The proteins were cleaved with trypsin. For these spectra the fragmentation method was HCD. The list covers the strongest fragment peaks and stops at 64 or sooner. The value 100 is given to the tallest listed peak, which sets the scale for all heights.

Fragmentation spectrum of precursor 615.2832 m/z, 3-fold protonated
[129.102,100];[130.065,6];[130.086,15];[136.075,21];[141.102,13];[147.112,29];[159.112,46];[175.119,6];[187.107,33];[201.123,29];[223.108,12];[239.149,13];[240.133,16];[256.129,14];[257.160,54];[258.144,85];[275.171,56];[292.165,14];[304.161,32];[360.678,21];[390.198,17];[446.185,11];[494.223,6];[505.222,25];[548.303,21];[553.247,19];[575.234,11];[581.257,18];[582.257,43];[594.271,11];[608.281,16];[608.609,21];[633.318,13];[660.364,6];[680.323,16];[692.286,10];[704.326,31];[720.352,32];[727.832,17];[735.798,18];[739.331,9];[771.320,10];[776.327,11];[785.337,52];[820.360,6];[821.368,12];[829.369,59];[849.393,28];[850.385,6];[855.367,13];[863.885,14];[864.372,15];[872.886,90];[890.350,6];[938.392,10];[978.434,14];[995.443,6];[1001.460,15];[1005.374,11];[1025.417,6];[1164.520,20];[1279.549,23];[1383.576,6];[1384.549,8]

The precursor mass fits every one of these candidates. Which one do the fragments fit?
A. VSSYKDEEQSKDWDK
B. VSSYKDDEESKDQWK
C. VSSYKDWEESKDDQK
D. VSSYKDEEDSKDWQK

Pick C, VSSYKDWEESKDDQK.

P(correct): 0.99
Matched peaks:
y1-18: 129.10
y1-17: 130.09
immonium Y: 136.08
y1: 147.11
a2: 159.11
b2: 187.11
b3-18: 256.13
y2-18: 257.16
y2-17: 258.14
y2: 275.17
internal-YK: 292.17
y6^2+: 360.68
y3: 390.20
internal-SKDD: 446.19
internal-SYKD: 494.22
y4: 505.22
y13^3+: 553.25
y14^3+: 582.26
y5: 633.32
b6: 680.32
y11^2+: 704.33
y6: 720.35
b13-18^2+: 776.33
b13^2+: 785.34
y13-18^2+: 820.36
y13^2+: 829.37
y7: 849.39
y14-18^2+: 863.89
y14-17^2+: 864.37
y14^2+: 872.89
y8: 978.43
b8: 995.44
y9: 1164.52
y10: 1279.55